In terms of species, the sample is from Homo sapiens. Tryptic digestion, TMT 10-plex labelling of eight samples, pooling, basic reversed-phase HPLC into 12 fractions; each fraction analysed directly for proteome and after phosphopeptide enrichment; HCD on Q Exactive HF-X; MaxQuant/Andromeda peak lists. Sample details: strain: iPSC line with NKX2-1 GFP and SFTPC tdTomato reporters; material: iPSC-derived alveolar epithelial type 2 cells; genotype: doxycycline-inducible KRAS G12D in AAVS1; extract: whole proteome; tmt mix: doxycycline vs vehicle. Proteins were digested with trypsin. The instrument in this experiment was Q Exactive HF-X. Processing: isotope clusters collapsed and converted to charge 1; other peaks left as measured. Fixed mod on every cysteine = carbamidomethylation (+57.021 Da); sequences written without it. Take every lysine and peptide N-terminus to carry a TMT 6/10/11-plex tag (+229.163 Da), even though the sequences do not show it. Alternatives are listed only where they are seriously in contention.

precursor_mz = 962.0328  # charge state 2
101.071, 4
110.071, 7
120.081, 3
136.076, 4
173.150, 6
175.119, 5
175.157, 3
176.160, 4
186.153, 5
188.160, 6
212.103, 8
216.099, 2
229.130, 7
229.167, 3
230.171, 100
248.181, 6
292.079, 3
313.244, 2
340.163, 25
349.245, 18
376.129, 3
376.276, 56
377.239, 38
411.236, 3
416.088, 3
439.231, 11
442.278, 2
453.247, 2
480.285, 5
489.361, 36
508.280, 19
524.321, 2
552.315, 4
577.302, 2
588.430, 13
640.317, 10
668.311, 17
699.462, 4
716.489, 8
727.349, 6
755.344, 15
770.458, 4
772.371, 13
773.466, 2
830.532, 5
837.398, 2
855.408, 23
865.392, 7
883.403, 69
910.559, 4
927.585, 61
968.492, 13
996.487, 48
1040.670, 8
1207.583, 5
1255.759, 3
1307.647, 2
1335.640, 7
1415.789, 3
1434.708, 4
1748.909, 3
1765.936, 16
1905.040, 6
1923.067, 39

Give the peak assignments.
  376.276 y1 +K
  489.361 y2 +L
  588.430 y3 +V
  716.489 y4 +Q
  830.532 y5 +N
  927.585 y6 +P
  1040.670 y7 +L
  1255.759 y9 +SQ
  1415.789 y10 +C
  377.239 b1 +F
  508.280 b2 +M
  668.311 b3 +C
  755.344 b4 +S
  883.403 b5 +Q
  996.487 b6 +L
  1207.583 b8 +PN
  1335.640 b9 +Q
  1434.708 b10 +V
  699.462 y4-NH3
  910.559 y6-NH3
  865.392 b5-H2O
  349.245 a1
  480.285 a2
  640.317 a3
  727.349 a4
  855.408 a5
  968.492 a6
  1307.647 a9
  1923.067 parent
  212.103 internal PN
  216.099 internal SQ
  292.079 internal MC
  340.163 internal PNQ
  376.129 internal CSQ
  439.231 internal PNQV
  453.247 internal QLPN
  552.315 internal PNQVL
  101.071 imm. Q
  120.081 imm. F
  230.171 cleaved tag

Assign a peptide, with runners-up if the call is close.
FMCSQLPNQVLK (confidence 99%)

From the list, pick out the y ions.
y1, y2, y3, y4, y5, y6, y7, y9 and y10.

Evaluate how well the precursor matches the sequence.
Calculation gives m/z 962.0335, hence an error of -0.7 ppm.

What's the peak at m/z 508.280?
The peak at m/z 508.280 is b2: the first 2 residues (FM), charge 1+.

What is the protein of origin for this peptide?
EH domain-containing protein 4 (EHD4, Q9H223), residues 139 to 150.